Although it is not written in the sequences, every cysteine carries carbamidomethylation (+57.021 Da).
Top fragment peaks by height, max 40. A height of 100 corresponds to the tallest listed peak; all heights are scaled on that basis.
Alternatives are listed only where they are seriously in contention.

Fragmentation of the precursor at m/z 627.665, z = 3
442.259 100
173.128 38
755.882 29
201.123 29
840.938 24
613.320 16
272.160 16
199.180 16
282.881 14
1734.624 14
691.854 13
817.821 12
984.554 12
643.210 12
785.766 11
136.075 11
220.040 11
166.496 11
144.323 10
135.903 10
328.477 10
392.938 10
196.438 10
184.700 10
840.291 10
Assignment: TVAVQSAPEDPRAAELAR 90%
Monoisotopic mass: 1879.9752 Da | Bonds covered: 5 of 17 | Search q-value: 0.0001 | Measured neutral mass: 1879.973 Da
Fragment annotation: 442.26 -> y8++; 173.13 -> a2; 755.88 -> y14++; 201.12 -> b2; 840.94 -> y16++; 272.16 -> b3; 691.85 -> y13++

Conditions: The sample was prepared from Sparus aurata. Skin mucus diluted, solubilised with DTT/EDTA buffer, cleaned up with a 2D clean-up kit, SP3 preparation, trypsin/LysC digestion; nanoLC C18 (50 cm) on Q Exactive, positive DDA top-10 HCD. Recorded for this sample: material: skin mucus; treatment: hypoxia. Proteins were cut into peptides with trypsin. Acquisition instrument: Q Exactive.